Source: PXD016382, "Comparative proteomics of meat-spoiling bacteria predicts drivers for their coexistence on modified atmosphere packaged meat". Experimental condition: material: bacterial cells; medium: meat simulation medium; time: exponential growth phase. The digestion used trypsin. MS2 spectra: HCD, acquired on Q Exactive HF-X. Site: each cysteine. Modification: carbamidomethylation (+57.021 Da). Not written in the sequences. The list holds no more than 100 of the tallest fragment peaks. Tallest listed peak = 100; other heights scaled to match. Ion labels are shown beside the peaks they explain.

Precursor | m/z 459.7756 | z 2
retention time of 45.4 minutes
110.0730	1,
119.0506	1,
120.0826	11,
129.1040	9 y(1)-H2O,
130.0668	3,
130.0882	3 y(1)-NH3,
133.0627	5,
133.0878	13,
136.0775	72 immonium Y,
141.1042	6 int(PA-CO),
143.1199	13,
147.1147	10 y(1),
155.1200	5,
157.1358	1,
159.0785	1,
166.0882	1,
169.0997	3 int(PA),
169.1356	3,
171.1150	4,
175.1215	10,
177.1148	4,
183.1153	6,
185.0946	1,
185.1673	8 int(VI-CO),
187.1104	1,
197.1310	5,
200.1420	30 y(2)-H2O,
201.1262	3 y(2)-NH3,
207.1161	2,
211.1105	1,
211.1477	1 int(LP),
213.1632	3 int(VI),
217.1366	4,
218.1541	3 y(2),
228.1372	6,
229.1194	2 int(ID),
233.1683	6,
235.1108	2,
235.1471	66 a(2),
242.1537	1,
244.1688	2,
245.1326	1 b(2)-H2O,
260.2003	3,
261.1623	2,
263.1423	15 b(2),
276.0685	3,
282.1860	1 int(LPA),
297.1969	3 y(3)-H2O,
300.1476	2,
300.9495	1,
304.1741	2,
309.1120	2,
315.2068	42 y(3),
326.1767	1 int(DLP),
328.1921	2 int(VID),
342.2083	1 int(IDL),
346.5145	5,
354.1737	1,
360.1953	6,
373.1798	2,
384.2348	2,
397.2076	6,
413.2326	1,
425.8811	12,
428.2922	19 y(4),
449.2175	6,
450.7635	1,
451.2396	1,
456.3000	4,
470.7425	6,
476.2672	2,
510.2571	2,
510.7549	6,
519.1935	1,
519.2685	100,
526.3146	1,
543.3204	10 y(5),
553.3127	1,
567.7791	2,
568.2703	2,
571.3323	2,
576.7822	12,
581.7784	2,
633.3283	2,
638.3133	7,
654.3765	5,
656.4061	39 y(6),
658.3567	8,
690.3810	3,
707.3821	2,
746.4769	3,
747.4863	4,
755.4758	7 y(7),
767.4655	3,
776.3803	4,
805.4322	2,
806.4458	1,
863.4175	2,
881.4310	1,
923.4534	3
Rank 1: YVIDLPAK, 99%
PTMs: none; Chemical formula: C44H71N9O12; Error: +15.7 ppm; Backbone bonds with an ion: 7 of 7; Protein: Pyrimidine-nucleoside phosphorylase (RAK27_09365, A0AAW9JZE4); Order not fixed by the main ion series: none
Looks chimeric with: DCYAVLGAIHTR/3 at m/z 459.24, with y(1) 175.1215, b(2) 276.0685, y(3) 413.2326, y(4) 526.3146, y(6) 654.3765, y(7) 767.4655